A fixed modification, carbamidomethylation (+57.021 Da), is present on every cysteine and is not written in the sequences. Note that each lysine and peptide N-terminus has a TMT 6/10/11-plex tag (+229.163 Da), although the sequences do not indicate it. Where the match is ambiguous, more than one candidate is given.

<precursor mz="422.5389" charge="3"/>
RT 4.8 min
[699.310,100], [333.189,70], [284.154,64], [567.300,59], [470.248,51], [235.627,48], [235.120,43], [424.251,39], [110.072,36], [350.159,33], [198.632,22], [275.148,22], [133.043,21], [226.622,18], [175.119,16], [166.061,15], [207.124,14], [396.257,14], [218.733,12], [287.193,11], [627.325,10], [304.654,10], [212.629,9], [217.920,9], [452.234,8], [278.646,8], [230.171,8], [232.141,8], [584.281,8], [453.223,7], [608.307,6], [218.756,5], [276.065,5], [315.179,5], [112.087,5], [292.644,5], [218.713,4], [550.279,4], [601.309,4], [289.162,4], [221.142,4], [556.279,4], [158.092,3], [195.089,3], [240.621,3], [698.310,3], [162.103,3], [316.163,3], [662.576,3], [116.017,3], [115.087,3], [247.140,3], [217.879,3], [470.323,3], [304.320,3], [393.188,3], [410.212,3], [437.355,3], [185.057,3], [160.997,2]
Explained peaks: b4 (699.310); y3 (333.189); y5(2+) (284.154); y5 (567.300); y4 (470.248); y4(2+) (235.627); int PH (235.120); b2 (424.251); imm. H (110.072); b4(2+) (350.159); y5-H2O(2+) (275.148); imm. C(cam) (133.043); y4-H2O(2+) (226.622); y1 (175.119); int PH-CO (207.124); a2 (396.257); b1 (287.193); b2(2+) (212.629); y4-H2O (452.234); tag ion (230.171); y2 (232.141); b3 (584.281); y4-NH3 (453.223); int CD (276.065); y3-H2O (315.179); imm. R-NH3 (112.087); b3(2+) (292.644); y5-NH3 (550.279); y1-NH3 (158.092); y3-NH3 (316.163); int PHTG (393.188)
Peptide: GHCDPHTGR, 0.99
Molecular formula: C48[13C]4H81N18[15N]O16S
Precursor mass error: +1.2 ppm
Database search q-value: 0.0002
Organism: Rattus norvegicus
Measured neutral mass: 1264.595 Da
Order not shown by the fragments: none

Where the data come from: organism=Rattus norvegicus. The digest was prepared with trypsin. The peptide ions were fragmented by HCD; the mass spectrometer was Q Exactive HF.